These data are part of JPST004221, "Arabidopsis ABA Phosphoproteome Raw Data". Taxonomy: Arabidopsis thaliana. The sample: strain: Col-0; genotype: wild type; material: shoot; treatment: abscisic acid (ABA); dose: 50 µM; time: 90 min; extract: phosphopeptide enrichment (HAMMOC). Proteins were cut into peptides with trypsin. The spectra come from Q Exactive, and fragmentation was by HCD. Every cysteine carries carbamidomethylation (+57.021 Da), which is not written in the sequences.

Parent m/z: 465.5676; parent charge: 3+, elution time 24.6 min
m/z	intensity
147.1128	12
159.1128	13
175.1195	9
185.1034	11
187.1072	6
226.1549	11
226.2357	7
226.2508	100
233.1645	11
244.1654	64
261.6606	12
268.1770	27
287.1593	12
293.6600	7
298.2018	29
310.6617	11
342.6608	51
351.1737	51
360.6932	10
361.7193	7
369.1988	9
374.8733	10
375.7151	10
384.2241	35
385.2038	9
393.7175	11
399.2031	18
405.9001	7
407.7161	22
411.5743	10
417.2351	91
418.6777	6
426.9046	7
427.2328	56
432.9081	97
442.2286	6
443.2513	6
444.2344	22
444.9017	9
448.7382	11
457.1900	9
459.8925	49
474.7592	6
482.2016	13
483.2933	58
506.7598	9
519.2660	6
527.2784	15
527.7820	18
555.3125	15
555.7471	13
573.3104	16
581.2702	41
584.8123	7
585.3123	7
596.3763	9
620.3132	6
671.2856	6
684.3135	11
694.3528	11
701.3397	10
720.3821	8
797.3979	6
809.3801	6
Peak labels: 147.1128 is y1; 226.1549 is y2-H2O; 244.1654 is y2; 268.1770 is b2-NH3; 293.6600 is b5++; 342.6608 is b6-NH3++; 351.1737 is b6++; 384.2241 is y4-H3PO4; 399.2031 is b7-NH3++; 407.7161 is b7++; 432.9081 is precursor-H3PO4+++; 444.2344 is precursor-CH4SO+++; 448.7382 is b8-NH3++; 459.8925 is precursor-NH3+++; 482.2016 is y4; 483.2933 is y5-H3PO4; 506.7598 is y10-H3PO4++; 527.2784 is b10-H3PO4++; 527.7820 is b10-H3PO4++ isotope; 555.7471 is y10++; 581.2702 is y5; 584.8123 is y11-H3PO4++; 585.3123 is y11-H3PO4++ isotope; 596.3763 is y6-H3PO4; 684.3135 is b6-NH3; 694.3528 is y6; 701.3397 is b6; 797.3979 is b7-NH3; 809.3801 is y7
Call: KRPGM[+15.9949]DIVAS[+79.9663]PK
How sure: almost certain, 99%
Also possible: n/a
Formula: C56H100N17O20PS | Calculated monoisotopic mass: 1393.6789 Da | Error: +1.5 ppm | Explained intensity: 56% | Order not fixed by the main ion series: K1-R2, P3-M5, A9-S10